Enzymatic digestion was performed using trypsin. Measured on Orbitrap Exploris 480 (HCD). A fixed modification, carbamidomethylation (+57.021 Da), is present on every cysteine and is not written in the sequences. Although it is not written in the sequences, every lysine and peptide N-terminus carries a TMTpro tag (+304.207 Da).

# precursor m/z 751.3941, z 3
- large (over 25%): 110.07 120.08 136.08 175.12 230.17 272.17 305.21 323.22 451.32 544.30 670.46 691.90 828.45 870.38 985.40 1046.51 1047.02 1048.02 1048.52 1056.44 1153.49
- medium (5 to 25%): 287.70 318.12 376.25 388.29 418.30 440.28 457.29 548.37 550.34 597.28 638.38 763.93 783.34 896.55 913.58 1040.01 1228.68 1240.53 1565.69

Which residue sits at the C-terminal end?
Arginine, R.

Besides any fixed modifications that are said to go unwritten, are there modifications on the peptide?
Yes. Modification(s): deamidation on Q5.

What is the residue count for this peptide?
Number of residues: 17.

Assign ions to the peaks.
immonium Y at 136.08; y1 at 175.12; b2²⁺ at 287.70; intact tag at 305.21; y2-NH3 at 318.12; b1 at 418.30; b5²⁺ at 457.29; b7²⁺ at 550.34; y4 at 597.28; b3-NH3 at 670.46; b10²⁺ at 691.90; b12²⁺ at 763.93; y6 at 783.34; b13²⁺ at 828.45; y7 at 870.38; b5-NH3 at 896.55; b5 at 913.58; y8 at 985.40; y9 at 1056.44; y10 at 1153.49; y11 at 1240.53; y14 at 1565.69

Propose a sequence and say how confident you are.
LRLPQ(+0.98)VSPADSGEYVCR
Confidence in the match: 0.98

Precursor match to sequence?
theoretical_mz=751.3937; error=+0.6 ppm.